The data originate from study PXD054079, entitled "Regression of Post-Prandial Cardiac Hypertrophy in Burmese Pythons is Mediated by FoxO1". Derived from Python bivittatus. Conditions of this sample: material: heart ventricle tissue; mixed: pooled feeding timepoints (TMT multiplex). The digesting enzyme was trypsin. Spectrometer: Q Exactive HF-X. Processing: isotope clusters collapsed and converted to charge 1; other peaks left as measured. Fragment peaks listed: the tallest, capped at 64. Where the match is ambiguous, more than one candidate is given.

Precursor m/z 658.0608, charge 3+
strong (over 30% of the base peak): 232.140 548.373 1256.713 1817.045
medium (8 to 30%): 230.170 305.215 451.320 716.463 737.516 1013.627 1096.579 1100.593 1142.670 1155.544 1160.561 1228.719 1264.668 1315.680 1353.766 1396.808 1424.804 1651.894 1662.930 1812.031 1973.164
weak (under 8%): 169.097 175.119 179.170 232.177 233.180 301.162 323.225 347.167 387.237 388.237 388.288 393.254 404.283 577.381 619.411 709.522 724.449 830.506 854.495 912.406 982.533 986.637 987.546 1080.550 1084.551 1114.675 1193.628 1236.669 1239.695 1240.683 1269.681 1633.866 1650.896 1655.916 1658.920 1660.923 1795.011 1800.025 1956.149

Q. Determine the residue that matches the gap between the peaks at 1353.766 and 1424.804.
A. They sit 71.038 apart, and that matches alanine (A) (residue mass 71.037).

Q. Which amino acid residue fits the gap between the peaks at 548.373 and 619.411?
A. The residue mass of alanine (A) is 71.037, which matches the gap of 71.038.

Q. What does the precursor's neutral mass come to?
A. 1971.161 Da, from (m/z − 1.00728) × 3.

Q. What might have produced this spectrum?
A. (tmtpro)-K(tmtpro)FEENPAPK(tmtpro) (confidence 99%)

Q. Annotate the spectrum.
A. intact tag 305.215, y1 451.320, y2 548.373, y3 619.411, a1 709.522, y4 716.463, b1 737.516, y5 830.506, b3 1013.627, a4 1114.675, b4 1142.670, a5 1228.719, b5-NH3 1239.695, b5 1256.713, b6 1353.766, a7 1396.808, b7 1424.804

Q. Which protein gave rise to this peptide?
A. Eukaryotic translation initiation factor 4B (EIF4B, A0A9F2R388), residues 593 to 601.

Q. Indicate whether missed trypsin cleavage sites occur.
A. Missed after K1; count 1.

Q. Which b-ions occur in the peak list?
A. b1, b3, b4, b5, b6 and b7.

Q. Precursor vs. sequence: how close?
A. Calculation gives m/z 658.0610, hence an error of -0.3 ppm.